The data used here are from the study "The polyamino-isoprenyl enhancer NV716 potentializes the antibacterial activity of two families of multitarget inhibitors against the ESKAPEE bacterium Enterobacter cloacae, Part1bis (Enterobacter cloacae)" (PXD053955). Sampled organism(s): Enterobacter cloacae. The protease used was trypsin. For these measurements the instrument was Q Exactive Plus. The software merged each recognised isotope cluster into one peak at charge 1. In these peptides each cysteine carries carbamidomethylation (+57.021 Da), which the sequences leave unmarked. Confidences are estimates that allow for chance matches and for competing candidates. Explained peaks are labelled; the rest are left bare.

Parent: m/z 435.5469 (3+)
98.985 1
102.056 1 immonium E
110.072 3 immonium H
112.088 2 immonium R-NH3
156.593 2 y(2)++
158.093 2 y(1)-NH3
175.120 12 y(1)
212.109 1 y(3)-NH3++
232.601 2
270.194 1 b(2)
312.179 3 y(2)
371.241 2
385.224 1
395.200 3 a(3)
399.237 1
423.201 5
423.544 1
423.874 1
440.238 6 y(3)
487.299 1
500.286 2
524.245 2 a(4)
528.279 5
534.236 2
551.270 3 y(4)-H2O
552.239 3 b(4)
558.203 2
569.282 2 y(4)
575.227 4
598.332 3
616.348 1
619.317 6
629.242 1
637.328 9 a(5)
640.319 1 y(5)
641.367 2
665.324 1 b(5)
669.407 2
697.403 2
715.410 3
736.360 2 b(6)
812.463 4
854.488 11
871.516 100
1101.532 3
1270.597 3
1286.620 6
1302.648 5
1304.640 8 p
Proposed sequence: LREEIAEQHR, carrying an aluminium ion in place of three protons (+23.958 Da) at an undetermined site
Chance of being right: 90%
Precursor neutral mass: 1303.619 Da